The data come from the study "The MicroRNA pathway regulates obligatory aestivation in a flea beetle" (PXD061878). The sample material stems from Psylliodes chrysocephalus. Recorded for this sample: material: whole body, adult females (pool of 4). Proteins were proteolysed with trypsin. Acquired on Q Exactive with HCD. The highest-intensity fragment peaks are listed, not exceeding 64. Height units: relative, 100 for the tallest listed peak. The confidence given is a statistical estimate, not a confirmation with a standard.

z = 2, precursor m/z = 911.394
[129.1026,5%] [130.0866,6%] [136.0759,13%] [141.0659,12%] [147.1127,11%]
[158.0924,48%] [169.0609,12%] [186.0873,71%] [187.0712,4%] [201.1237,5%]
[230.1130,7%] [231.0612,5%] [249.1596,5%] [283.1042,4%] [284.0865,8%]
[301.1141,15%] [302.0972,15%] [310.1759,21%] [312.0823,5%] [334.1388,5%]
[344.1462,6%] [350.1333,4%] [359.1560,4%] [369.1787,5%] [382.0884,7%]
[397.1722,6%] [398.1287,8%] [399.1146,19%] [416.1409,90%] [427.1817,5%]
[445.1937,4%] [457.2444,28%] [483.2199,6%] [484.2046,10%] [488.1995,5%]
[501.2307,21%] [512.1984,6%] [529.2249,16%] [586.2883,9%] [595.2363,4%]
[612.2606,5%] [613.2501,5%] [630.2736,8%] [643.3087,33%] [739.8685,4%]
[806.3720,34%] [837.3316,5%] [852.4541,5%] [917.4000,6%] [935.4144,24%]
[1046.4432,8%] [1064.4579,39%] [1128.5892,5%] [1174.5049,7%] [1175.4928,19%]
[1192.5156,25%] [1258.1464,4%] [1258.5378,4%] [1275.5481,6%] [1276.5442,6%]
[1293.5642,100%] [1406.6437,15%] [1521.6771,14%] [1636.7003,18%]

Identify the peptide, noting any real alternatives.
NADDITQEEYGEFYK
Conf.: 0.99
Other candidates: -

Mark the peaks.
y1-H2O 129.1026, y1-NH3 130.0866, imm. Y 136.0759, y1 147.1127, a2 158.0924, b2-NH3 169.0609, b2 186.0873, internal-AD 187.0712, internal-TQ 230.1130, internal-DD 231.0612, b3-H2O 283.1042, b3-NH3 284.0865, b3 301.1141, internal-ADD 302.0972, y2 310.1759, internal-GEF 334.1388, internal-DDI 344.1462, internal-EYG 350.1333, internal-TQE 359.1560, b4-H2O 398.1287, b4-NH3 399.1146, b4 416.1409, internal-DDIT 445.1937, y3 457.2444, internal-TQEE 488.1995, a5 501.2307, b5-NH3 512.1984, b5 529.2249, y4 586.2883, b6-H2O 612.2606, b6-NH3 613.2501, b6 630.2736, y5 643.3087, y6 806.3720, y7-H2O 917.4000, y7 935.4144, y8-H2O 1046.4432, y8 1064.4579, y9-H2O 1174.5049, y9-NH3 1175.4928, y9 1192.5156, y10-H2O 1275.5481, y10-NH3 1276.5442, y10 1293.5642, y11 1406.6437, y12 1521.6771, y13 1636.7003

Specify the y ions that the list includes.
y1, y2, y3, y4, y5, y6, y7, y8, y9, y10, y11, y12 and y13.